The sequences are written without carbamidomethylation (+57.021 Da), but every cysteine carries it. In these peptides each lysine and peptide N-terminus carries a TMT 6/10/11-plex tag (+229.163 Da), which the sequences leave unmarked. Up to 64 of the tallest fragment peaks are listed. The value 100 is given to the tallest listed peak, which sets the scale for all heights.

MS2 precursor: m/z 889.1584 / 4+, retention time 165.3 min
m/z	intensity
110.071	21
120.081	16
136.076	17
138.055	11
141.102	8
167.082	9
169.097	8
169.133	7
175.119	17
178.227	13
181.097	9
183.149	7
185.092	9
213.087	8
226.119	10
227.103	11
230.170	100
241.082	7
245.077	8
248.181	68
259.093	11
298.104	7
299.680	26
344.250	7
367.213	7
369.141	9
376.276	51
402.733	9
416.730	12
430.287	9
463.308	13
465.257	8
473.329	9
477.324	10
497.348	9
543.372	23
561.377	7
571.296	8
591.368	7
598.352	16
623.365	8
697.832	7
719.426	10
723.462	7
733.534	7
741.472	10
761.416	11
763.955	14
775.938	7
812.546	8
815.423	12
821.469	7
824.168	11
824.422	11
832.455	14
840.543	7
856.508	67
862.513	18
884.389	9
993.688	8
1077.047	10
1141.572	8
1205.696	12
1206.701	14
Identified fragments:
y_1 +K	376.276
y_2 +K	733.534
y_4 +FI	993.688
y_4^2	497.348
y_5^2 +Q	561.377
y_8^2 +EEF	763.955
y_9^2 +D	821.469
b_3 +RPD	598.352
b_3^2	299.680
b_4 +Y	761.416
b_5 +A	832.455
b_5^2	416.730
b_6^2 +P	465.257
b_5-NH3	815.423
F immonium	120.081
Y immonium	136.076
whole tag	230.170
Hits: {"RPDYAPM(ox)ES(ph)S(ph)DEEDEEFQFIKK": "90%"}
Chemical formula: C141[13C]12H234N31[15N]3O56P2S
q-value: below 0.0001
From protein: Microfibrillar-associated protein 1A (Mfap1a, C0HKD8)
Location: 44-65
Protein's organism: Mus musculus
Residues whose order the peaks leave open: R1-D3, M7-E13, E15-F17, F19-I20

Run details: Source organism: Mus musculus. Recorded for this sample: strain: mouse embryonic fibroblasts; material: cells; medium: 25 mM glucose medium; extract: Fe-NTA phosphopeptide enrichment; mixed genotypes: IRE1 knockout and IRE1 knockout with IRE1-HA re-expression. The digesting enzyme was trypsin. Recorded with HCD fragmentation (instrument: Orbitrap Fusion Lumos).